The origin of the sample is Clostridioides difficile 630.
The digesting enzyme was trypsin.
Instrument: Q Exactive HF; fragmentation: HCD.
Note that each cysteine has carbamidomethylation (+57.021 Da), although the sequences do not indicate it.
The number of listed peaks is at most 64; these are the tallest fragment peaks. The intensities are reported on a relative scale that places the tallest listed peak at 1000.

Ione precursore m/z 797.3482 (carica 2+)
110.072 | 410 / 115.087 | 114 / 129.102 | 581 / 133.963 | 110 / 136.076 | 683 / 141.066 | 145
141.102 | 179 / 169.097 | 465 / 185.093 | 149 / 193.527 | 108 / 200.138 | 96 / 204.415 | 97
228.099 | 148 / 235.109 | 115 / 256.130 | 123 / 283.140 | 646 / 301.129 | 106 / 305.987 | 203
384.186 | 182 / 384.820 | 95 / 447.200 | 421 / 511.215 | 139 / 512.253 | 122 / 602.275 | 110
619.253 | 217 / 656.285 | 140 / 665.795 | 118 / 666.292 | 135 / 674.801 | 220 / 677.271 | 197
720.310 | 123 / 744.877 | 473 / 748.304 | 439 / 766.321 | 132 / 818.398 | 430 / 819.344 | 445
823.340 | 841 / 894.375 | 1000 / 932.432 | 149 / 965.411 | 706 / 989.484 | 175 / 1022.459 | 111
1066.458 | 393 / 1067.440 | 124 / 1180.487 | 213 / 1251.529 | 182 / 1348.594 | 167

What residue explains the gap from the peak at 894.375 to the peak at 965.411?
The match is alanine (A): gap 71.036, residue mass 71.037.

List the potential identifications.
{"GTSPANTAAGFGDHYAG": "99%"}

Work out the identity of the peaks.
894.375 = y9, 823.340 = y8, 965.411 = y10, 136.076 = imm(Y), 283.140 = PAN internal, 169.097 = PA internal, 748.304 = y7-H2O, 447.200 = y4, 110.072 = imm(H), 1066.458 = y11, 674.801 = y14^2+, 619.253 = y6, 1180.487 = y12, 1251.529 = y13, 384.186 = PANT internal, 141.102 = PA-CO internal, 1348.594 = y14, 185.093 = SP internal, 228.099 = b3-H2O, 141.066 = b2-H2O, 511.215 = b6-NH3, 666.292 = y14-NH3^2+, 766.321 = y7, 256.130 = SPA internal, 665.795 = y14-H2O^2+, 235.109 = YA internal, 301.129 = HY internal

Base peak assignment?
The ion observed at m/z 894.375 is y9. It represents the last 9 residues (AGFGDHYAG), charge 1+.

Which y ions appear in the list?
y4, y6, y7, y8, y9, y10, y11, y12, y13 and y14.

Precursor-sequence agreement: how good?
m/z (calc) = 797.3501; error = -2.3 ppm.